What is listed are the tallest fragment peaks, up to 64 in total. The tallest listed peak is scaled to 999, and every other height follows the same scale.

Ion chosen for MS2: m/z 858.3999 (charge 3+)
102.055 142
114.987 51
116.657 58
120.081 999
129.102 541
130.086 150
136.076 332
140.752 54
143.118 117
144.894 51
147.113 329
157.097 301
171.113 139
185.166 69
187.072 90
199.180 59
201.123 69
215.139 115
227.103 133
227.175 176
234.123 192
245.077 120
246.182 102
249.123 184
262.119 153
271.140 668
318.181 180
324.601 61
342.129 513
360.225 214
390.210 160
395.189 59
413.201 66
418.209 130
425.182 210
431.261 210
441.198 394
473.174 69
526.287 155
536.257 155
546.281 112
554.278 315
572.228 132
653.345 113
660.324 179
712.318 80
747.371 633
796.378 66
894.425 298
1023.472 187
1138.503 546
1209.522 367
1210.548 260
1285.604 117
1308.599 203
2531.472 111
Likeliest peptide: not identified

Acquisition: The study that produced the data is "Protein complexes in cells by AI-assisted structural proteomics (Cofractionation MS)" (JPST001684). Species sampled: Bacillus subtilis subsp. subtilis str. 168. Sample conditions: strain: 168. Enzyme: trypsin. The experiment used Q Exactive as its mass spectrometer.